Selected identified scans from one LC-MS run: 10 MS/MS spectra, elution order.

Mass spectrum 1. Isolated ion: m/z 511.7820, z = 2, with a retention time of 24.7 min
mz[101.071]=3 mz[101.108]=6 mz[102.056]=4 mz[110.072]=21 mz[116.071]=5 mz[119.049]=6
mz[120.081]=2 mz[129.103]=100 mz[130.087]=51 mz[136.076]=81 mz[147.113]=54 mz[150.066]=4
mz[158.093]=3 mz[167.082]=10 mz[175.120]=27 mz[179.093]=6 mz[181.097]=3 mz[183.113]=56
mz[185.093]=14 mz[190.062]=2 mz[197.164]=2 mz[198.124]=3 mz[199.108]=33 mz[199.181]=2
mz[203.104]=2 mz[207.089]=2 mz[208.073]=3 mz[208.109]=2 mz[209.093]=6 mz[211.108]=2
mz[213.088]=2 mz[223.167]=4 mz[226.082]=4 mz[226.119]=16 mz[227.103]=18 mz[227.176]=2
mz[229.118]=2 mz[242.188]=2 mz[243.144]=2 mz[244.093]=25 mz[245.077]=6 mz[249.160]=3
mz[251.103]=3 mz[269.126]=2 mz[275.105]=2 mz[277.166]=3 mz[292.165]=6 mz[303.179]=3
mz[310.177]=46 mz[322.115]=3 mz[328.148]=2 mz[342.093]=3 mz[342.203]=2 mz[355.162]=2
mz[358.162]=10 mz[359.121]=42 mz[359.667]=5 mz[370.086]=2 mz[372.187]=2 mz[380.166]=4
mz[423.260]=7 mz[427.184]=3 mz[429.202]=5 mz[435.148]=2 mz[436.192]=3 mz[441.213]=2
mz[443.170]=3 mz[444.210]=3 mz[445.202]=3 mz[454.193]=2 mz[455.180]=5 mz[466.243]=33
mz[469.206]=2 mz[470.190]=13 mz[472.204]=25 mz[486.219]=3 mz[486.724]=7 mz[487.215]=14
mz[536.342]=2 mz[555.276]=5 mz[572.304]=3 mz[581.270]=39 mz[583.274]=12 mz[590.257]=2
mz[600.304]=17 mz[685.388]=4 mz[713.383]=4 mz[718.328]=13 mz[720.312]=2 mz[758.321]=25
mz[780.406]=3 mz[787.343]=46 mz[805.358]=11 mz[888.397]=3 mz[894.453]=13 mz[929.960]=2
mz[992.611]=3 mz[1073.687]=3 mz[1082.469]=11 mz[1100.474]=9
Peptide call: KNEDLIYK
Match probability: 99%
Mods: none
Formula: C46H75N11O15
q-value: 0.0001
Matched peaks:
ion	m/z
y1-18	129.103
immonium Y	136.076
y1	147.113
y1-17	130.087
y2	310.177
internal NED	359.121
internal NEDL	472.204
b5	600.304
b2-17	226.119
b4	487.215
b4-17	470.190
y7	894.453
b5-17	583.274
internal EDL	358.162
y3	423.260
y2-18	292.165
a1	101.108
immonium E	102.056
a6	685.388
b6	713.383
a5	572.304
y6	780.406
internal DLI	342.203
b3-17	355.162
b3	372.187
y4	536.342
b2	243.144
b4-18	469.206

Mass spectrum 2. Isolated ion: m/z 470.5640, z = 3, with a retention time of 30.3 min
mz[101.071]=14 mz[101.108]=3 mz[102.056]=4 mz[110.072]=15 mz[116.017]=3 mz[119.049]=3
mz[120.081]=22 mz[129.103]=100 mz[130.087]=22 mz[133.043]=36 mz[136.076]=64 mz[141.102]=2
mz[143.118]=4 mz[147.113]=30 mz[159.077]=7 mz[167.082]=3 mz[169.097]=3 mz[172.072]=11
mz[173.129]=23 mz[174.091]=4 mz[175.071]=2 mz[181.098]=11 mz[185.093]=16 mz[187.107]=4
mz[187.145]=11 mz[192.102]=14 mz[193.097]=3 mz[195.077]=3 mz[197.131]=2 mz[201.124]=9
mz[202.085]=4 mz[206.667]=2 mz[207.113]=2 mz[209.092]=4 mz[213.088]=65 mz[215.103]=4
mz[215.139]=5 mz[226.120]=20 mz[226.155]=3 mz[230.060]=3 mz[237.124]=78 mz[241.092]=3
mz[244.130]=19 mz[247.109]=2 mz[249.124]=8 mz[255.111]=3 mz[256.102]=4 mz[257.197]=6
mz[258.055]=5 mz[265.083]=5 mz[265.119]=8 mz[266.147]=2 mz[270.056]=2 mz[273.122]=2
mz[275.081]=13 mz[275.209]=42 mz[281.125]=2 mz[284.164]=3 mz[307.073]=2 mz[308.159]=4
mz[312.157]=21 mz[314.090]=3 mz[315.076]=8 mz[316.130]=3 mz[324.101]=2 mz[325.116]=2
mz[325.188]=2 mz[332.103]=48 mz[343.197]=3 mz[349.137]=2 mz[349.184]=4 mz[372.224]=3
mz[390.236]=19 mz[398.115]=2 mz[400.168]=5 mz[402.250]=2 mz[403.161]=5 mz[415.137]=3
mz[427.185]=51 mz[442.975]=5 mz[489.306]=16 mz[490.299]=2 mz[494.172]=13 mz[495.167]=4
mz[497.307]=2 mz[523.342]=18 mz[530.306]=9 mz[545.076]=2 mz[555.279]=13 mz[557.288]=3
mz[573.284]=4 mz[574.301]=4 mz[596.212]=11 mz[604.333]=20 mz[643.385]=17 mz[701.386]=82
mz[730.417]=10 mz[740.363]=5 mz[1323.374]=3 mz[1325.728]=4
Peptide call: TYC(cam)NGLPDVDKK
Match probability: 99%
Mods: carbamidomethylation on C3
Formula: C60H96N16O21S
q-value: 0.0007
Matched peaks:
ion	m/z
y1-18	129.103
y6	701.386
a2	237.124
immonium Y	136.076
internal PDVD	427.185
internal C(cam)NG	332.103
y2	275.209
immonium C(cam)	133.043
y1	147.113
y1-17	130.087
internal PDV	312.157
y5	604.333
y3	390.236
y4	489.306
internal PDVDK	555.279
b5	596.212
b2	265.119
y2-18	257.197
internal YC(cam)NG	495.167
y10^2	573.284
y3-17^2	187.107
internal VDK	343.197
immonium K	101.108
y3-18	372.224
b2-18	247.109

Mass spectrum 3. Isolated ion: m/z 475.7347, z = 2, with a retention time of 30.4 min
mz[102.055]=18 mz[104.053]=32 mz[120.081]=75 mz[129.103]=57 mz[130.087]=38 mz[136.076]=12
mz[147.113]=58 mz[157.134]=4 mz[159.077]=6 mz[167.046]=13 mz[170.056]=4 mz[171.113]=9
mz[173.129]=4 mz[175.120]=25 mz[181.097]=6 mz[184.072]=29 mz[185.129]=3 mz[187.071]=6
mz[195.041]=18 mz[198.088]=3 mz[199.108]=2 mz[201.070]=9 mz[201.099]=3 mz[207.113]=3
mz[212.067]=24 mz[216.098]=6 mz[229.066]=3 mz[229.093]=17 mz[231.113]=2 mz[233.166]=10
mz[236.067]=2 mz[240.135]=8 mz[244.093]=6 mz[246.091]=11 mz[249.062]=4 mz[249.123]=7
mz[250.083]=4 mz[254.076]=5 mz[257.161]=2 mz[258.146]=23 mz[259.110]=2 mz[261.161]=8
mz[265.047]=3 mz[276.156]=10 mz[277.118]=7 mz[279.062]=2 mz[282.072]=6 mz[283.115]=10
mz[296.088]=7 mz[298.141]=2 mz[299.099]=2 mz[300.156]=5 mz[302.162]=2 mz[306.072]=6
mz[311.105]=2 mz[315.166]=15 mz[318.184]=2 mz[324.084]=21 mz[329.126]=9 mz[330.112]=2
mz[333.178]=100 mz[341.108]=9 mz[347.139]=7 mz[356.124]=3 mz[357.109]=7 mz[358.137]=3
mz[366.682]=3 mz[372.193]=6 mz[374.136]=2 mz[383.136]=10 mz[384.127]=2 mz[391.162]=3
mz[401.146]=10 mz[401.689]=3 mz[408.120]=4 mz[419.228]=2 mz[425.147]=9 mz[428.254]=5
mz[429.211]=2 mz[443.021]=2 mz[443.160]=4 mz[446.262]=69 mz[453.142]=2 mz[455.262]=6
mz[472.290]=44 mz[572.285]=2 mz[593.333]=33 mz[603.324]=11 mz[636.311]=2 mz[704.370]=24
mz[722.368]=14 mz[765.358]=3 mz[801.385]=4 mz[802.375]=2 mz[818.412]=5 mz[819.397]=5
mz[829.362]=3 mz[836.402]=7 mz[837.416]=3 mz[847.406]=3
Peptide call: NNEFLGEK
Match probability: 99%
Mods: none
Formula: C41H63N11O15
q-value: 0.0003
Matched peaks:
ion	m/z
y3	333.178
immonium F	120.081
y4	446.262
y1	147.113
y1-18	129.103
y1-17	130.087
y5	593.333
b2-17	212.067
y2-18	258.146
immonium E	102.055
b2	229.093
y3-18	315.166
y6	722.368
y2	276.156
internal FL-28	233.166
internal LG	171.113
b3-17	341.108
internal FL	261.161
internal EF-28	249.123
internal EF	277.118
internal GE	187.071
internal GE-28	159.077
internal NE	244.093
internal NE-28	216.098
y7-17	819.397
internal LGE	300.156
y4-18	428.254
y7-18	818.412
internal NEF	391.162
a2	201.099
b3	358.137
internal EF-18	259.110
internal FLG	318.184

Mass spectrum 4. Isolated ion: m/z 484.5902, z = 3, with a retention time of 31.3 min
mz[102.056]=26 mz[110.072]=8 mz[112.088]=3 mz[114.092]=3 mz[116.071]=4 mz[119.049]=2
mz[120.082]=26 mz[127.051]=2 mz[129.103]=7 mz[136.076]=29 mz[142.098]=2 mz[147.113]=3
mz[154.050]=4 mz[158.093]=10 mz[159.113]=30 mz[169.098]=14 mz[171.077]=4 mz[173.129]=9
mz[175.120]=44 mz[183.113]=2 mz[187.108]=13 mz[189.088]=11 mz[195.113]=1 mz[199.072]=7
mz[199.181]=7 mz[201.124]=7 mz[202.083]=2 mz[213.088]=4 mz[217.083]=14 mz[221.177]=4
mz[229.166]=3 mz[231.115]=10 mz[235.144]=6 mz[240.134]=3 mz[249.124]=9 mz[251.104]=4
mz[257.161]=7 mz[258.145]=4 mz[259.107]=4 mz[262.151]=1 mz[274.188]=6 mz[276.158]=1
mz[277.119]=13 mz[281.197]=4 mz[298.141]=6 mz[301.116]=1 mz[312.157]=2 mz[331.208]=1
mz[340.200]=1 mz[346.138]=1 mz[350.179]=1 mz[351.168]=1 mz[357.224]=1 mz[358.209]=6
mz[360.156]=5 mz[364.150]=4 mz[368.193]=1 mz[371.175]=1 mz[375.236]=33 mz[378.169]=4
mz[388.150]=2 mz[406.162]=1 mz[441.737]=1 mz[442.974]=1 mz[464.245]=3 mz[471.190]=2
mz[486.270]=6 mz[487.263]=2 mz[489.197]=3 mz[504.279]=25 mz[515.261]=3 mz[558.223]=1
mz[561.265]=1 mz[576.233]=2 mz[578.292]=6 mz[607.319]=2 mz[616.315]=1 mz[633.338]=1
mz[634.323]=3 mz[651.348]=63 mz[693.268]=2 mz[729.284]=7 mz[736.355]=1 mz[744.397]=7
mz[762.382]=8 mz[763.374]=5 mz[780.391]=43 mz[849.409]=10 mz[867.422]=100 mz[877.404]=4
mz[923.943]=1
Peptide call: EKQFIEVNTTSR
Match probability: 90%
Mods: none
Formula: C62H102N18O22
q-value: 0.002
Matched peaks:
ion	m/z
y1	175.120
a1	102.056
immonium F	120.082
y1-17	158.093
a3	358.209
y5	578.292
b2	258.145
y4	464.245
immonium R-17	112.088
b2-18	240.134
b4-18	515.261
y5-17	561.265
y2	262.151
b3-18	368.193
Likely co-fragmented peptide: VSEFETVR, 2+, precursor 483.75. Ions: b2 187.108, y2 274.188, y3 375.236, y4 504.279, y5 651.348, y6 780.391, y7 867.422

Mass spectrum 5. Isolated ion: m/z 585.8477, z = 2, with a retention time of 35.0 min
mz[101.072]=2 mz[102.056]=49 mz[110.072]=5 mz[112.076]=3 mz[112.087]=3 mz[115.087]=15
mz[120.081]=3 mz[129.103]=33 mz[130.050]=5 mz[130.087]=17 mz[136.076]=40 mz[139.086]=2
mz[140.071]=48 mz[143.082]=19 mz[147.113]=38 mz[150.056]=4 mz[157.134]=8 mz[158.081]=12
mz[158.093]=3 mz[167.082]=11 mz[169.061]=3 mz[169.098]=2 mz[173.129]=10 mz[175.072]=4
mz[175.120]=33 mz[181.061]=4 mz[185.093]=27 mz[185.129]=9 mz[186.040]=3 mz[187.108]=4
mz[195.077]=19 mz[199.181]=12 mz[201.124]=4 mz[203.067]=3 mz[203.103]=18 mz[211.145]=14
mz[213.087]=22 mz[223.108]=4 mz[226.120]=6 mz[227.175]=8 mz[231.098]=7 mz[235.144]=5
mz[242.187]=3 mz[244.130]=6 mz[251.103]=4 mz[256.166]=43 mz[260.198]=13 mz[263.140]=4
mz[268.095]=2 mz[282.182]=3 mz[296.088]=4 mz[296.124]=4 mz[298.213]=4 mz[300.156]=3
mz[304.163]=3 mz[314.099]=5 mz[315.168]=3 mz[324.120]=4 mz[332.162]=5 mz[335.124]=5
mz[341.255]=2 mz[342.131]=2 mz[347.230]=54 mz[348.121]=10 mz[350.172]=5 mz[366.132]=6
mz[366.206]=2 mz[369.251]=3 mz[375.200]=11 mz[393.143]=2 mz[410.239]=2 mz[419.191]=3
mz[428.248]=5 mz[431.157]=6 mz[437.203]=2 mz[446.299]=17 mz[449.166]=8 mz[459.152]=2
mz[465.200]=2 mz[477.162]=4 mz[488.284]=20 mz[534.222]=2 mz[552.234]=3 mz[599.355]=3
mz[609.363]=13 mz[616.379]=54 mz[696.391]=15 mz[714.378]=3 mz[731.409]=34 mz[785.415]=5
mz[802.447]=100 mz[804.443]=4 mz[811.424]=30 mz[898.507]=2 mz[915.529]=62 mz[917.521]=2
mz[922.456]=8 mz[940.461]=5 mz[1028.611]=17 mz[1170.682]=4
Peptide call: AALLADKIAER
Match probability: 99%
Mods: none
Formula: C51H91N15O16
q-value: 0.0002
Matched peaks:
ion	m/z
y7	802.447
y8	915.529
y5	616.379
immonium E	102.056
b3	256.166
y6	731.409
y1	175.120
y4	488.284
b2	143.082
y9	1028.611
a2	115.087
y3	375.200
internal LADK	428.248
y7-17	785.415
precursor	1170.682
internal ALL	298.213
y1-17	158.093
y5-17	599.355
b4	369.251
y6-17	714.378
internal ADK	315.168
internal LAD	300.156
y2	304.163
immonium R-17	112.087
a4	341.255
y8-17	898.507
y6^2	366.206

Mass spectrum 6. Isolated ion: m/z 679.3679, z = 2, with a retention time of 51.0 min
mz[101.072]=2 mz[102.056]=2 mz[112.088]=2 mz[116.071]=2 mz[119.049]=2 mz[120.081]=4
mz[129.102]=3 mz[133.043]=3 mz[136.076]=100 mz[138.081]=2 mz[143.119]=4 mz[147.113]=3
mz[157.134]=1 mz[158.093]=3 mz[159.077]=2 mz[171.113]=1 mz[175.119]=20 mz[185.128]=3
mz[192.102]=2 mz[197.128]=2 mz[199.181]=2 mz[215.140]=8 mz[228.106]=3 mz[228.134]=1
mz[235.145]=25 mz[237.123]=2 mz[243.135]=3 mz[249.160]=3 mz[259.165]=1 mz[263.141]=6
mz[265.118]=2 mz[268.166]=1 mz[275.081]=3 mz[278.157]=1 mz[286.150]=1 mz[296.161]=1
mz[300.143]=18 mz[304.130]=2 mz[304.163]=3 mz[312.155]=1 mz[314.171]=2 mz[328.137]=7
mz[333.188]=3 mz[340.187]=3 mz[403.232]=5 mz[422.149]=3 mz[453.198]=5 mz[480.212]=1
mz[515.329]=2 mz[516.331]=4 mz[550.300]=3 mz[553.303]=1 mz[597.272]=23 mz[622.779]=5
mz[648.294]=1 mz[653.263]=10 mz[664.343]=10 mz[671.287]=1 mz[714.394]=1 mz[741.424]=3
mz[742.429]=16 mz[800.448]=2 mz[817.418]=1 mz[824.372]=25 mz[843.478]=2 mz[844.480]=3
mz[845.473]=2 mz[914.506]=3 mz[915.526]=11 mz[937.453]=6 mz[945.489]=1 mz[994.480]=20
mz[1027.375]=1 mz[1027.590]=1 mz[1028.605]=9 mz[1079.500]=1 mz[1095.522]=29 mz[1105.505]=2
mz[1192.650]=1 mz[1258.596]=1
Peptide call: ELAVQVEEEALK
Match probability: 90%
Mods: none
Formula: C59H100N14O22
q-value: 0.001
Matched peaks:
ion	m/z
a2	215.140
b2	243.135
y1-18	129.102
y1	147.113
a1	102.056
b3	314.171
immonium Q	101.072
b3-18	296.161
y8	945.489

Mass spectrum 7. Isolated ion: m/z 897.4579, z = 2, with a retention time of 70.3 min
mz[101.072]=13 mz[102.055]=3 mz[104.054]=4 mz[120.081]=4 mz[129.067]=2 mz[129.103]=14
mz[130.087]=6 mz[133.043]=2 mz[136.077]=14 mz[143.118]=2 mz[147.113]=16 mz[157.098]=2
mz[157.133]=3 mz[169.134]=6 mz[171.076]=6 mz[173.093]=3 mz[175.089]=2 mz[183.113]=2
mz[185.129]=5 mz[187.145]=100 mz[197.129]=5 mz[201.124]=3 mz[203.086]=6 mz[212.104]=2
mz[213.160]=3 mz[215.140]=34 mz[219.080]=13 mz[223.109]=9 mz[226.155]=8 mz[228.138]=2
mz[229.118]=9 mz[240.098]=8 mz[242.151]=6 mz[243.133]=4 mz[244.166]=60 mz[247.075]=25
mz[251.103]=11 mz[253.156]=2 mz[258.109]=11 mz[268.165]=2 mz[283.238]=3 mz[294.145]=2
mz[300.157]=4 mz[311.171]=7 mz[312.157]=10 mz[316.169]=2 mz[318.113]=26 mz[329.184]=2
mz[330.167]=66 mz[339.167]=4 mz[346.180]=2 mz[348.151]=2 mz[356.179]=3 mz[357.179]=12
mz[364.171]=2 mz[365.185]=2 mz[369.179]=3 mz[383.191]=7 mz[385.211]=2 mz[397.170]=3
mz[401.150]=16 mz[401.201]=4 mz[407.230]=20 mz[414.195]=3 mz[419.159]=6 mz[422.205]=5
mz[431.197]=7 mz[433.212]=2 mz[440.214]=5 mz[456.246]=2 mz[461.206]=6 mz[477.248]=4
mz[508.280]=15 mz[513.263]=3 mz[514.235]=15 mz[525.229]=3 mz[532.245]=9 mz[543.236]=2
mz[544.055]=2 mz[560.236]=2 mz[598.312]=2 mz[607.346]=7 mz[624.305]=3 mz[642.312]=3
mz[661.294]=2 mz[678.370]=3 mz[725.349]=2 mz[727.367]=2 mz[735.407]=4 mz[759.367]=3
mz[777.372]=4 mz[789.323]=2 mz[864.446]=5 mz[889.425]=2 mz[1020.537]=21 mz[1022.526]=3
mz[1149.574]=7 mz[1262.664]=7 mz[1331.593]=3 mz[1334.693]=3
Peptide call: TIDMALEGVEQVTYPK
Match probability: 99%
Mods: none
Formula: C79H128N18O27S
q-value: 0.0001
Matched peaks:
ion	m/z
a2	187.145
b3	330.167
y2	244.166
b2	215.140
internal DMA	318.113
internal DM	247.075
y9	1020.537
y3	407.230
y1	147.113
y4	508.280
b5-18	514.235
y1-18	129.103
immonium Y	136.077
immonium Q	101.072
internal DM-28	219.080
internal VEQ	357.179
internal EQ	258.109
b3-18	312.157
b5	532.245
internal ID	229.118
y2-18	226.155
internal EQ-18	240.098
internal IDMA	431.197
y10	1149.574
y11	1262.664
internal QVT-18	311.171
y5	607.346
b4	461.206
y1-17	130.087
internal MA	203.086
internal AL	185.129
y7	864.446
b2-18	197.129
internal LEG	300.157
immonium M	104.054
y6	735.407
internal VEQ-18	339.167
internal LE	243.133
internal AL-28	157.133
immonium E	102.055
internal VT	201.124
internal VEQV	456.246
internal VT-18	183.113
internal MA-28	175.089
a4	433.212
internal GV	157.098
internal MAL	316.169
internal QVT	329.184

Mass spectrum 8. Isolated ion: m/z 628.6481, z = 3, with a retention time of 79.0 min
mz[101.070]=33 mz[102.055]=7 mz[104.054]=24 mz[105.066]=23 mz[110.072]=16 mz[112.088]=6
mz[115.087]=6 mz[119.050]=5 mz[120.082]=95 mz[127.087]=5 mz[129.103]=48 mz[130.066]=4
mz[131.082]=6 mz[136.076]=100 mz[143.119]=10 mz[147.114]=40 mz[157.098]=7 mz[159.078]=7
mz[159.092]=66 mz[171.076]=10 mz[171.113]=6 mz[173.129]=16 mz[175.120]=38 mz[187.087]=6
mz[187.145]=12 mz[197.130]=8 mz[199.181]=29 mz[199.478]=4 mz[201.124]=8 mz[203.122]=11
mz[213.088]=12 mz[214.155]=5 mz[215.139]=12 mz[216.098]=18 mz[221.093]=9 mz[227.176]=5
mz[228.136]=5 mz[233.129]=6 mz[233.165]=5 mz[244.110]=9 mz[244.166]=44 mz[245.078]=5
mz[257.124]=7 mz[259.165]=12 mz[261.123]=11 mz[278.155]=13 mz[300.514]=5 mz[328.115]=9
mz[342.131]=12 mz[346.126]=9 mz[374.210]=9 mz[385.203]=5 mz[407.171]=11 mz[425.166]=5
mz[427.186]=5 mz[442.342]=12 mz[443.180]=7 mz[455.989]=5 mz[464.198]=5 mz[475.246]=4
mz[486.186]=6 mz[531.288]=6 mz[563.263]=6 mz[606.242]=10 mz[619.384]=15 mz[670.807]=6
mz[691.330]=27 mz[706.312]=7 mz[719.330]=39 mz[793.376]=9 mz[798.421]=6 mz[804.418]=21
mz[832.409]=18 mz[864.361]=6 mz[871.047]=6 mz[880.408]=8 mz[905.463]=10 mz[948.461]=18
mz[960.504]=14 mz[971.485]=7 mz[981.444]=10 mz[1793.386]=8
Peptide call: YGWVGVQLTSADETVMK
Match probability: 99%
Mods: none
Formula: C84H130N20O27S
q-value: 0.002
Matched peaks:
ion	m/z
immonium Y	136.076
immonium W	159.092
y1-18	129.103
y1	147.114
immonium Q	101.070
immonium M	104.054
y15^2	832.409
y2	278.155
b3	407.171
y2-17	261.123
y9	981.444
y7	793.376
internal DET-18	328.115
b2	221.093
internal DET	346.126
y8	880.408
immonium E	102.055
b5	563.263

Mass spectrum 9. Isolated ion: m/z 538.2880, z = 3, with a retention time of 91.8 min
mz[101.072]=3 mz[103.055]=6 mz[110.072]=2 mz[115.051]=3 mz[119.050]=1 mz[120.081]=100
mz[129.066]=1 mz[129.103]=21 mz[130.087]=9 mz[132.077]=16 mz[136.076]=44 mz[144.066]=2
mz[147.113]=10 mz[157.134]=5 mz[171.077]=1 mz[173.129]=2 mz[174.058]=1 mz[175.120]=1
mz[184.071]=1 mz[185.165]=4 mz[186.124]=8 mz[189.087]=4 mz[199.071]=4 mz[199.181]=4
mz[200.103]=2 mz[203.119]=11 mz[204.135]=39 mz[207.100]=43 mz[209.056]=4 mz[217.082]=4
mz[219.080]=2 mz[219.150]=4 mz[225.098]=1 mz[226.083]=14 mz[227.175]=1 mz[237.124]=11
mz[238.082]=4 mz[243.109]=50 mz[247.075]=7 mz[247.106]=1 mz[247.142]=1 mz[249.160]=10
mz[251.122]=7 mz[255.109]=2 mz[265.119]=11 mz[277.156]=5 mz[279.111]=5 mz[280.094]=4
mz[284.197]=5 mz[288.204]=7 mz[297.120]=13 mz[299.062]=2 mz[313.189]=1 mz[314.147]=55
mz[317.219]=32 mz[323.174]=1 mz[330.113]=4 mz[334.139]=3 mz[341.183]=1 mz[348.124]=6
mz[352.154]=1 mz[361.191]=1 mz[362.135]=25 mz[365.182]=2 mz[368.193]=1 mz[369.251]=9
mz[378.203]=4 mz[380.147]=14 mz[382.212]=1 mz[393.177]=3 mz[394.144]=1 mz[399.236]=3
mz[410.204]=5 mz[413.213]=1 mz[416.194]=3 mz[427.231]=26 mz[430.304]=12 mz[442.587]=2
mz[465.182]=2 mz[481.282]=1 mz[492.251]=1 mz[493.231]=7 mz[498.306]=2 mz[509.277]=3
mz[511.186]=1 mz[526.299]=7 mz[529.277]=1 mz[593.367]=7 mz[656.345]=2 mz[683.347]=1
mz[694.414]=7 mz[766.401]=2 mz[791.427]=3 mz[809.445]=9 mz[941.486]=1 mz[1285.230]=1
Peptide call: NQALVFMDTYILGK
Match probability: 99%
Mods: none
Formula: C74H117N17O21S
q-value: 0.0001
Matched peaks:
ion	m/z
immonium F	120.081
b3	314.147
b2	243.109
immonium Y	136.076
y2	204.135
y3	317.219
b4	427.231
internal DTY-18	362.135
y1-18	129.103
internal DTY	380.147
b2-17	226.083
b3-17	297.120
y4	430.304
internal TY	265.119
internal TY-28	237.124
internal YI-28	249.160
y1	147.113
y7	809.445
y1-17	130.087
y2-18	186.124
b5	526.299
y6	694.414
y5	593.367
internal MD	247.075
internal DTYI	493.231
internal MDT	348.124
b4-17	410.204
internal ALV	284.197
internal YI	277.156
internal IL-28	199.181
internal DT-28	189.087
internal DT	217.082
internal MDT-18	330.113
internal DT-18	199.071
internal TYI	378.203
b5-17	509.277
a4	399.236
y7-18	791.427
immonium Q	101.072
b6-17	656.345
a5	498.306
internal QA	200.103
internal MD-28	219.080
internal FMD	394.144
internal QAL	313.189
internal IL	227.175
internal TY-18	247.106
b2-18	225.098
internal MDTY	511.186

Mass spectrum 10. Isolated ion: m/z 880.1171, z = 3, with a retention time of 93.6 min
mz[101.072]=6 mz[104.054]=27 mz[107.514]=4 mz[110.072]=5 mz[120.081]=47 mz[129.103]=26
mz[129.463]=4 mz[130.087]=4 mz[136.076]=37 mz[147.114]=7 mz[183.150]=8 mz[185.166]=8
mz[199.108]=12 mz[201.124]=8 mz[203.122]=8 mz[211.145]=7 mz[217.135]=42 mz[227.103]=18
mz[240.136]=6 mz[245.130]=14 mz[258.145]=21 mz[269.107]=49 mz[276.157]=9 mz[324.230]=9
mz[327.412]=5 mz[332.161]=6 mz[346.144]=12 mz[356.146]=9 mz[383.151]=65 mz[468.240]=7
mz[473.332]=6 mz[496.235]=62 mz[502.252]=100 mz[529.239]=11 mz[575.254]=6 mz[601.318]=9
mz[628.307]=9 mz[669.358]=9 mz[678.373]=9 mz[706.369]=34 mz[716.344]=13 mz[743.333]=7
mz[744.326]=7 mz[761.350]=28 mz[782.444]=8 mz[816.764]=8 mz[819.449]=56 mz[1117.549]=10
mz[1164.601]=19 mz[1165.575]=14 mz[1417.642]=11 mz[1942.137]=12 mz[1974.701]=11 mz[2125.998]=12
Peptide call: MHNIPLIMVDIPFSNTVDVPEEK
Match probability: 99%
Mods: none
Formula: C118H188N28O36S2
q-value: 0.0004
Matched peaks:
ion	m/z
y4	502.252
b3	383.151
b4	496.235
b7	819.449
b2	269.107
immonium F	120.081
b6	706.369
immonium M	104.054
y1-18	129.103
y2-18	258.145
b10	1164.601
internal PE	227.103
internal IM	245.130
y6	716.344
internal PE-28	199.108
internal MVD	346.144
y10	1117.549
internal PEE	356.146
y2	276.157
internal IPL	324.230
a6	678.373
y5	601.318
internal TV	201.124
internal IP-28	183.150
a4	468.240
y1	147.114
internal IP	211.145
internal PFS	332.161
immonium H	110.072
y1-17	130.087

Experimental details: Recorded for this sample: organism: Treponema sp. T19; material: cell pellet. The protein sample was treated with trypsin for digestion. The experiment used Q Exactive as its mass spectrometer.